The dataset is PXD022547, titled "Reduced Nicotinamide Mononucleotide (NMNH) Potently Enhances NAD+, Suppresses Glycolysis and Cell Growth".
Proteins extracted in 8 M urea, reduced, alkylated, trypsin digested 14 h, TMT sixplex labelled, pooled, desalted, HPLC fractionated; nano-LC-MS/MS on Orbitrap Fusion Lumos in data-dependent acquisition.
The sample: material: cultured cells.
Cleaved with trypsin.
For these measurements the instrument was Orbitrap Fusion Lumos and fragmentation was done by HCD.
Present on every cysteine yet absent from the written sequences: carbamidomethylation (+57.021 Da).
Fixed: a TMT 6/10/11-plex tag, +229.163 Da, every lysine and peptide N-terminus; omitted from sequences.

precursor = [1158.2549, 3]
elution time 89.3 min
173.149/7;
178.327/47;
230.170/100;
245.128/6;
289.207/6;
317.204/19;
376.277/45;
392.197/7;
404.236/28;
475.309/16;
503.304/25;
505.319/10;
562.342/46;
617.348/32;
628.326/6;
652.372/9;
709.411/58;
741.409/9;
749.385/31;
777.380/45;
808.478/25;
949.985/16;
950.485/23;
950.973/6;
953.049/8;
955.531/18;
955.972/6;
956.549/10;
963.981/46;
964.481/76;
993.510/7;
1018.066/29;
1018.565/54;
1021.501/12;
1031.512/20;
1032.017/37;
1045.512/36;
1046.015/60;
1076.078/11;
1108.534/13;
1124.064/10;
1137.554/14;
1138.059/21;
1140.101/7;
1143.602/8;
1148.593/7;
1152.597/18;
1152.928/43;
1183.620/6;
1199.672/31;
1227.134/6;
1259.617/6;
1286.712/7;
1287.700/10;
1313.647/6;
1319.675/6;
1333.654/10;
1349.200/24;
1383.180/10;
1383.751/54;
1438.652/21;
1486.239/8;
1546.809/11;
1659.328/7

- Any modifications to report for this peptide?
  No modifications to list.

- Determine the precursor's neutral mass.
  From (m/z − 1.00728) × 3 we get 3471.743 Da.

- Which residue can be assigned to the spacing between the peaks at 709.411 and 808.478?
  The spacing comes out at 99.067. That corresponds to valine (V), residue mass 99.068.

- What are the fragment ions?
  376.277 is y(1) +K; 505.319 is y(2) +E; 562.342 is y(3) +G; 709.411 is y(4) +F; 808.478 is y(5) +V; 1199.672 is y(8) +PFF; 1286.712 is y(9) +S; 1383.751 is y(10) +P; 1546.809 is y(11) +Y; 1018.066 is y(13) 2+ +MK; 317.204 is b(1) +S; 404.236 is b(2) +S; 503.304 is b(3) +V; 617.348 is b(4) +N; 777.380 is b(5) +C; 1021.501 is b(7) +PF; 1108.534 is b(8) +S; 1438.652 is b(11) +SQD; 963.981 is b(13) 2+ +MK; 1045.512 is b(14) 2+ +Y; 1137.554 is b(16) 2+ +PS; 1259.617 is b(18) 2+ +PF; 289.207 is a(1); 475.309 is a(3); 749.385 is a(5); 993.510 is a(7); 245.128 is int(PF); 392.197 is int(PFF); 652.372 is int(MKY); 230.170 is tag ion; 964.481 is b(13) 2+ M+1; 1018.565 is y(13) 2+ M+1; 1046.015 is b(14) 2+ M+1; 1138.059 is b(16) 2+ M+1

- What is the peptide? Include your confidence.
  SSVNCPFSSQDMKYPSPFFVFGEK (confident, 99%)

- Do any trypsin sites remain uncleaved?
  1, C-terminal to K13.

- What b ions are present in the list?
  b1, b2, b3, b4, b5, b7, b8, b11, b13, b14, b16 and b18.